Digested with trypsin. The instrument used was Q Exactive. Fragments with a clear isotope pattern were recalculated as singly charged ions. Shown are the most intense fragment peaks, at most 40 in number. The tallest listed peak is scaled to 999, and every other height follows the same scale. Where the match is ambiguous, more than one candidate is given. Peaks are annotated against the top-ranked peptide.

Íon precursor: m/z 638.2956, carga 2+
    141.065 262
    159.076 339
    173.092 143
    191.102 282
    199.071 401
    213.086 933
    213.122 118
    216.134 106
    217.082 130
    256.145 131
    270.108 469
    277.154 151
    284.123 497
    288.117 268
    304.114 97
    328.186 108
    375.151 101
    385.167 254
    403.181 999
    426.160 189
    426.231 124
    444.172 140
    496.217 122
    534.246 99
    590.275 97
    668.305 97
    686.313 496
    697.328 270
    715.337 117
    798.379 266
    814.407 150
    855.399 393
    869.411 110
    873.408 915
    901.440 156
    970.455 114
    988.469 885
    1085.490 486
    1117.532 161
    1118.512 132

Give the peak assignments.
191.102 y2 +AT, 403.181 y4 +PD, 686.313 y6 +PW, 814.407 y7 +K, 901.440 y8 +S, 988.469 y9 +S, 159.076 b2 +AS, 288.117 b3 +E, 375.151 b4 +S, 590.275 b6 +SK, 873.408 b8 +PW, 970.455 b9 +P, 1085.490 b10 +D, 173.092 y2-H2O, 385.167 y4-H2O, 668.305 y6-H2O, 141.065 b2-H2O, 270.108 b3-H2O, 444.172 b5-H2O, 855.399 b8-H2O, 534.246 b10-H2O^2+, 199.071 SE-H2O internal, 213.086 PD internal, 216.134 SK internal, 217.082 SE internal, 284.123 PDA internal, 304.114 SES internal, 496.217 PWPD internal

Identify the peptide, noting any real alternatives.
* ASESSKPWPDAT - 99%

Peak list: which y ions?
y2, y4, y6, y7, y8 and y9.

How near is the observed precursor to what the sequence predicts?
m/z (calc) = 638.2962; error = -1.0 ppm.

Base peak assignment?
At m/z 403.181 the ion is y4, which denotes the last 4 residues (PDAT), charge 1+.

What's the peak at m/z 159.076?
The ion at m/z 159.076 is b2, corresponding to the first 2 residues (AS), charge 1+.